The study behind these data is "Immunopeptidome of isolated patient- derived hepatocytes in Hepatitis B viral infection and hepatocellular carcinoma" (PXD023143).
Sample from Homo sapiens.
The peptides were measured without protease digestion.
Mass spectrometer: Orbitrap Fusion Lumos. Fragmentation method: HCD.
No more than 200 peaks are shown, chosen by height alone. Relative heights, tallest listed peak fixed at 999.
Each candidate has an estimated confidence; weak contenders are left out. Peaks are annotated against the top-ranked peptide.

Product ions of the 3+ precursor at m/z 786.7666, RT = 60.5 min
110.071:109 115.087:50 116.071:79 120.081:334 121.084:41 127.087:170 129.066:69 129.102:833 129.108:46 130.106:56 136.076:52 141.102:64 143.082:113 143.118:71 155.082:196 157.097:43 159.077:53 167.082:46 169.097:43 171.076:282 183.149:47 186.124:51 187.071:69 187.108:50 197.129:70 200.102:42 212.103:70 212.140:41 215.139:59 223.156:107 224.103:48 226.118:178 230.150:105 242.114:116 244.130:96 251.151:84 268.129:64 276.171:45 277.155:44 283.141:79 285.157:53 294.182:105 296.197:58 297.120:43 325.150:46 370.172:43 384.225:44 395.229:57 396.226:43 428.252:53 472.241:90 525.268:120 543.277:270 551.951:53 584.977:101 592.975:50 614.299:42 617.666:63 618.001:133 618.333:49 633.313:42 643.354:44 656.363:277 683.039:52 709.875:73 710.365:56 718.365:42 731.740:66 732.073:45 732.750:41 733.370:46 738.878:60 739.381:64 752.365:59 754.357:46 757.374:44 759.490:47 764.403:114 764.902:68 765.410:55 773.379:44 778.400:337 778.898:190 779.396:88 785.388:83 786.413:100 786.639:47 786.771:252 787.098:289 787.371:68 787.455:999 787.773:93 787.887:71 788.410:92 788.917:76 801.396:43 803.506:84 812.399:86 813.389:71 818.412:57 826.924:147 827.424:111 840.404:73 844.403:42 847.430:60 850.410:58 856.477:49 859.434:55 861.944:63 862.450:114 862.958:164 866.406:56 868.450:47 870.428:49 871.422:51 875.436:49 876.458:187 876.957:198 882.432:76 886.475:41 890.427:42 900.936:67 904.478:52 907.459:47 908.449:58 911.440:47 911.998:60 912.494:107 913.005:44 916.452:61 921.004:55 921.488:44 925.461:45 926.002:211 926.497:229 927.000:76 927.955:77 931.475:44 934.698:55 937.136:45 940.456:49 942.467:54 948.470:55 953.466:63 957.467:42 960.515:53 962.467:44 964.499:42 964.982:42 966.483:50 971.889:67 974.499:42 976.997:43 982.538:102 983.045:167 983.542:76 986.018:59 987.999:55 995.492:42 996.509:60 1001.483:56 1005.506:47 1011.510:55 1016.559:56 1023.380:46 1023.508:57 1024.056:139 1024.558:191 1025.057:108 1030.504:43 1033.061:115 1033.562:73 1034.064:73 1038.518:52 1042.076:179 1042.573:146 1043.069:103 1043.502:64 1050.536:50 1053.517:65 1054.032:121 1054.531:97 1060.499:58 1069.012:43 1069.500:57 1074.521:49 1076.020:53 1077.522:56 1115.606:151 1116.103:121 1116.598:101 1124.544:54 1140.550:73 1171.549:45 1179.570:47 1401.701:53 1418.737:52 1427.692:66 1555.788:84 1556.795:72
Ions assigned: 294.182 y2, 395.229 y3, 803.506 y7, 856.477 y15^2, 921.004 y16^2, 1042.076 y18^2, 1115.606 y19^2, 276.171 b2, 1418.737 b12, 709.875 b12^2, 1555.788 b13, 778.400 b13^2, 826.924 b14^2, 876.458 b15^2, 926.002 b16^2, 982.538 b17^2, 1033.061 b18^2, 277.155 y2-17, 911.998 y16-18^2, 912.494 y16-17^2, 976.997 y17-17^2, 186.124 b3-18^2, 1401.701 b12-17, 818.412 b14-17^2, 1024.056 b18-18^2, 1024.558 b18-17^2, 786.771 prec^3, 296.197 internal-PVV, 110.071 imm. H, 120.081 imm. F, 121.084 imm. F isotope, 778.898 b13^2 isotope, 779.396 b13^2 2nd isotope, 787.098 prec^3 isotope, 827.424 b14^2 isotope, 876.957 b15^2 isotope, 926.497 b16^2 isotope, 927.000 b16^2 2nd isotope, 983.045 b17^2 isotope, 983.542 b17^2 2nd isotope, 1025.057 b18-17^2 isotope, 1033.562 b18^2 isotope, 1034.064 b18^2 2nd isotope, 1042.573 y18^2 isotope, 1043.069 y18^2 2nd isotope, 1116.103 y19^2 isotope, 1116.598 y19^2 2nd isotope, 1556.795 b13 isotope
Interpretation: KFLEEATRVSQEHPVVLTKF
Confidence: 99%
Elemental formula: C108H172N28O31
Calculated mass: 2357.2743 Da
Explained intensity: 33%
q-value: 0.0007
Protein's organism: Homo sapiens